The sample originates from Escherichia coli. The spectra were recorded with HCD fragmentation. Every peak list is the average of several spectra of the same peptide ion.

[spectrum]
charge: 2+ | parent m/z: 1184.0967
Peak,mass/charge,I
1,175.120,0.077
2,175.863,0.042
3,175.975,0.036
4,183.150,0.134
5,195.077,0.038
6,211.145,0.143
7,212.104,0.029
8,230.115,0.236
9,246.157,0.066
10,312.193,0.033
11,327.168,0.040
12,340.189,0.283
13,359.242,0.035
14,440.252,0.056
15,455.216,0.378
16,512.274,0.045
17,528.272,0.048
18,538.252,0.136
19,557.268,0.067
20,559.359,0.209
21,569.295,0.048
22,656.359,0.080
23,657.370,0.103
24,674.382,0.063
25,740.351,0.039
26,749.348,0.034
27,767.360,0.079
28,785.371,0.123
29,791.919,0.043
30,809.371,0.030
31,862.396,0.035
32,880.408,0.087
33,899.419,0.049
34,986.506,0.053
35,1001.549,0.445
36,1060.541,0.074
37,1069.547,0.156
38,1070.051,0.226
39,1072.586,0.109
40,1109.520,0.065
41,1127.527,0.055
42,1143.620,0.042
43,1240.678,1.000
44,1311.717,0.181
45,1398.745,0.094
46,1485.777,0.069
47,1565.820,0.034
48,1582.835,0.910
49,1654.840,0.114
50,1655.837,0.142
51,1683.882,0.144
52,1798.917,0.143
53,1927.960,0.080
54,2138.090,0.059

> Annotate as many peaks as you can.
  175.120 y1+ +R
  246.157 y2+ +A
  359.242 y3+ +I
  559.359 y5+ +SL
  674.382 y6+ +D
  1001.549 y9+ +PMV
  1072.586 y10+ +A
  1143.620 y11+ +A
  1240.678 y12+ +P
  1311.717 y13+ +A
  656.359 y13++
  1398.745 y14+ +S
  1485.777 y15+ +S
  1582.835 y16+ +P
  791.919 y16++
  1683.882 y17+ +T
  1798.917 y18+ +D
  1927.960 y19+ +E
  2138.090 y21+ +PL
  1069.547 y21++
  230.115 b2+ +TQ
  327.168 b3+ +P
  440.252 b4+ +L
  569.295 b5+ +E
  785.371 b7+ +DT
  1127.527 b11+
  1060.541 y21-H2O++
  212.104 b2-H2O+
  767.360 b7-H2O+
  1109.520 b11-H2O+
  183.150 int(PL-CO)
  211.145 int(PL)
  340.189 int(PLE)
  455.216 int(PLED)
  1070.051 y21++ isotope

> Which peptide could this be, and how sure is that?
{"TQPLEDTPSSAPAAPMVDSLIAR": "very high"}

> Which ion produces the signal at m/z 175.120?
m/z: 175.120 | Ion: y1+ | Description: the last residue (R), charge 1+

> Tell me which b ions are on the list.
b2, b3, b4, b5, b7 and b11.

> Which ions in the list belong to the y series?
y1, y2, y3, y5, y6, y9, y10, y11, y12, y13, y14, y15, y16, y17, y18, y19 and y21.

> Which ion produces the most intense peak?
m/z 1240.678 is identified as y12+, representing the last 12 residues (PAAPMVDSLIAR), charge 1+.